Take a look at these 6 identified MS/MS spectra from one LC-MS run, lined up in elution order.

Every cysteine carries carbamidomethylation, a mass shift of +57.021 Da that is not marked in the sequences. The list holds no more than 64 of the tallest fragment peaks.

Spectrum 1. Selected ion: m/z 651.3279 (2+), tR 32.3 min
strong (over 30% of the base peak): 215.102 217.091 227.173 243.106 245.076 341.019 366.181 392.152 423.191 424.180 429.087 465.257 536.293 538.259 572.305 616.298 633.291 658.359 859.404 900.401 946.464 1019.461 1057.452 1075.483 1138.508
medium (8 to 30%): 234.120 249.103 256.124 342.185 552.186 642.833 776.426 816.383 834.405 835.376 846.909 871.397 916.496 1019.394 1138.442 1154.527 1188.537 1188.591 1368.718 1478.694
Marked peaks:
572.305 → y6
859.404 → y9
946.464 → y10
1075.483 → y11
538.259 → y11++
1188.591 → y12
227.173 → b2
Rank 1: ILESGETPGVGDK
Posterior probability: 0.90
Modifications: none
Calculated mass: 1300.6511 Da
Bonds covered: 5 of 12
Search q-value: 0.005
From protein: Laminin, beta 2-like (lamb2l, A0A8K9XVV0)
Organism: Oncorhynchus mykiss

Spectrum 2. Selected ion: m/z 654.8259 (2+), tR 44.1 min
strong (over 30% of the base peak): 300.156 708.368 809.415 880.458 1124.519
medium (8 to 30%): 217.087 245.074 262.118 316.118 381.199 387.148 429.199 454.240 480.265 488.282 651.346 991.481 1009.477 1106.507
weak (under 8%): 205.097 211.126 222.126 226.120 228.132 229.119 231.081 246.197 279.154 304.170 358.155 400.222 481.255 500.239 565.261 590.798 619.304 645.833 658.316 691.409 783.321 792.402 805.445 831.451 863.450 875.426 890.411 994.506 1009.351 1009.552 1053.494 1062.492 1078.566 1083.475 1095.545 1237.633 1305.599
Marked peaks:
488.282 → y4
651.346 → y5
708.368 → y6
809.415 → y7
880.458 → y8
1124.519 → y10
619.304 → y11++
300.156 → b3
429.199 → b4
500.239 → b5
658.316 → b7
400.222 → y3-NH3
792.402 → y7-NH3
991.481 → y9-H2O
1106.507 → y10-H2O
229.119 → int(LD)
Rank 1: ALDEATGYALER
Posterior probability: 0.99
Modifications: none
Calculated mass: 1307.6357 Da
Bonds covered: 8 of 11
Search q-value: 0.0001
From protein: 40S ribosomal protein S8 (acadm, A0A8K9Y1D3)
Organism: Oncorhynchus mykiss

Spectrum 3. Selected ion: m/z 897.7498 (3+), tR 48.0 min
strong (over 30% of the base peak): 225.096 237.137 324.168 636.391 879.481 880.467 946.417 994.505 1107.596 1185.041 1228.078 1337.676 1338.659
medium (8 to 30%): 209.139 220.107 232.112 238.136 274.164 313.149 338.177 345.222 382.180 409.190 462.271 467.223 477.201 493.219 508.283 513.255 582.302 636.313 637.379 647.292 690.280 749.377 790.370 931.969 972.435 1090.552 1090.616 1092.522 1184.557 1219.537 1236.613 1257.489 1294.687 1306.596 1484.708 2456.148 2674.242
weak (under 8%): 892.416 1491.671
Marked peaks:
345.222 → y3
508.283 → y4
636.391 → y5
879.481 → y7
994.505 → y8
1107.596 → y9
1236.613 → y10
1337.676 → y11
1092.522 → y19++
1184.557 → y21++
1228.078 → y22++
237.137 → b2
324.168 → b3
636.313 → b7
1090.552 → y9-NH3
790.370 → y13-NH3++
1219.537 → y22-NH3++
209.139 → a2
409.190 → int(HSPS)
Rank 1: VHSPSGALEGCCVTELDQDKYAVR
Posterior probability: 0.99
Modifications: only the fixed ones
Calculated mass: 2690.2429 Da
Bonds covered: 12 of 23
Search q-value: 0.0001
From protein: Filamin A (flna, A0A8C7P4Z3)
Organism: Oncorhynchus mykiss

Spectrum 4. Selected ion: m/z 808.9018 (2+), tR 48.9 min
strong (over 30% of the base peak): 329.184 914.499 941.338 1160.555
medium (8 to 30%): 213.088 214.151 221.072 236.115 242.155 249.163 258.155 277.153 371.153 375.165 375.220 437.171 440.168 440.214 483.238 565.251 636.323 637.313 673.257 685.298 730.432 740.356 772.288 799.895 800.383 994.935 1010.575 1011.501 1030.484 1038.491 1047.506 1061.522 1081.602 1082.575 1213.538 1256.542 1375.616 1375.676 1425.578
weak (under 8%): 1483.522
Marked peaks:
375.220 → y3
914.499 → y9
1160.555 → y11
1375.676 → y13
242.155 → b2
329.184 → b3
1011.501 → y10-H2O
440.214 → b4-NH3
685.298 → b6-H2O
799.895 → precursor-H2O++
800.383 → precursor-NH3++
Rank 1: QLSQMDPSGNALLDK
Posterior probability: 0.90
Modifications: none
Calculated mass: 1615.7876 Da
Bonds covered: 5 of 14
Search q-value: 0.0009

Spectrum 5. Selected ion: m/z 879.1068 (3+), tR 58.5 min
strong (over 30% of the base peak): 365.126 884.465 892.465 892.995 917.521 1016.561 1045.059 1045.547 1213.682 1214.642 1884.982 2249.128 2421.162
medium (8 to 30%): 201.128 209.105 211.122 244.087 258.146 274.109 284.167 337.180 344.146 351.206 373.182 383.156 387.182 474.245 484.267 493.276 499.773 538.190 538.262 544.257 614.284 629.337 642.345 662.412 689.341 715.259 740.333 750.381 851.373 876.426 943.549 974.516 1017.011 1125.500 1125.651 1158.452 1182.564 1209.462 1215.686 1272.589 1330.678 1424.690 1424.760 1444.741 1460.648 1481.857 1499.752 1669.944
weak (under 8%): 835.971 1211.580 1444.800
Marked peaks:
917.521 → y9
1213.682 → y12
1669.944 → y16
892.465 → y17++
1884.982 → y18
1045.059 → y20++
2249.128 → y21
1182.564 → y22++
2421.162 → y23
387.182 → b4
851.373 → b16-NH3++
258.146 → int(GTV)
365.126 → int(CGF)
Rank 1: TLGDCGFTNQTARPQAPGTVGLAFR
Posterior probability: 0.90
Modifications: only the fixed ones
Calculated mass: 2634.2973 Da
Bonds covered: 9 of 24
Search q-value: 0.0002

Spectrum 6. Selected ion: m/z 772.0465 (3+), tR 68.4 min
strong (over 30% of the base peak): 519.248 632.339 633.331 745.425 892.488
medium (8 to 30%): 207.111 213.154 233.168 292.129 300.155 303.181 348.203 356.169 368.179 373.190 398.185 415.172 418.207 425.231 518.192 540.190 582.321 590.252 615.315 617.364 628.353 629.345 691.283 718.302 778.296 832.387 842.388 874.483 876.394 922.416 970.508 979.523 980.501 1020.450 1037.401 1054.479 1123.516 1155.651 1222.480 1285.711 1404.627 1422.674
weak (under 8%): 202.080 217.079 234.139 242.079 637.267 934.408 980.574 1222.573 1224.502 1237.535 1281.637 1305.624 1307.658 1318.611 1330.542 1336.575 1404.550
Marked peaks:
303.181 → y2
418.207 → y3
519.248 → y4
632.339 → y5
745.425 → y6
892.488 → y7
979.523 → y8
876.394 → b8
1020.450 → b10
615.315 → y5-NH3
874.483 → y7-H2O
1404.627 → b14-H2O
300.155 → int(PTT)
Rank 1: GKPTTDFESGSDLSFLLTDRQ
Posterior probability: 0.90
Modifications: none
Calculated mass: 2313.1125 Da
Bonds covered: 9 of 20
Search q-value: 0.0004

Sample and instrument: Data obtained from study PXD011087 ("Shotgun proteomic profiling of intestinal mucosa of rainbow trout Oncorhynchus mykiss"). The biological material was derived from Oncorhynchus mykiss. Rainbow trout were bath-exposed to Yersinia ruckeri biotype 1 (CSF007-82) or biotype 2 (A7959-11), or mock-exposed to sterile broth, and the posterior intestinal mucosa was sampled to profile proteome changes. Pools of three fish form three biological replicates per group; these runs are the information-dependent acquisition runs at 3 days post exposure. Sample conditions: material: posterior intestinal mucosa; treatment: mock exposure (sterile tryptic soya broth); time: 3 days post exposure; extract: FASP tryptic digest. Digestion protease: trypsin. Measurements were performed with TripleTOF 5600 as the instrument.